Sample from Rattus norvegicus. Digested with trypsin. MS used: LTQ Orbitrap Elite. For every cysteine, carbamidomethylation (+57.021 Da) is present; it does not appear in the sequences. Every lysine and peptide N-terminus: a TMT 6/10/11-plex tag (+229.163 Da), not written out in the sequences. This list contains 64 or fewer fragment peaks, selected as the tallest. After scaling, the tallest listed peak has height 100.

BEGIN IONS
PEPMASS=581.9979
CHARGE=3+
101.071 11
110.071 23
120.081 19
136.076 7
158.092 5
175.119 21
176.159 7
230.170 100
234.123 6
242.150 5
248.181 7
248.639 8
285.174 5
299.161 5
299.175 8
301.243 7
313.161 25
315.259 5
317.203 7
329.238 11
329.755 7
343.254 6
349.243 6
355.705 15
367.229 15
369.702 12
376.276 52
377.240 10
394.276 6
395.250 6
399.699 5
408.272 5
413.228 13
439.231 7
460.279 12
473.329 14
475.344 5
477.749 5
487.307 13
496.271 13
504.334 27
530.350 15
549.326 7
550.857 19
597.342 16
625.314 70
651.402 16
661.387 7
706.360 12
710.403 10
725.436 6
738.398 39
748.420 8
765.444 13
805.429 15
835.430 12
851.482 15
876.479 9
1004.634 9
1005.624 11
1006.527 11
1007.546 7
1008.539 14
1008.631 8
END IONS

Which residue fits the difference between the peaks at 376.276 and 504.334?
Gap: 128.058 | Match: glutamine (Q) | Residue mass: 128.059

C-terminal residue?
K, lysine.

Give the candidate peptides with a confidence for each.
HEEILQNFQK (99%)

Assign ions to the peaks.
230.170 whole tag; 625.314 b3; 376.276 y1; 738.398 b4; 504.334 y2; 313.161 b3²⁺; 110.071 immonium H; 120.081 immonium F; 651.402 y3; 367.229 b1; 851.482 b5; 496.271 b2; 765.444 y4; 487.307 y2-NH3; 369.702 b4²⁺; 101.071 immonium Q; 710.403 a4; 876.479 y5-NH3; 748.420 y4-NH3; 248.639 b2²⁺; 242.150 LQ internal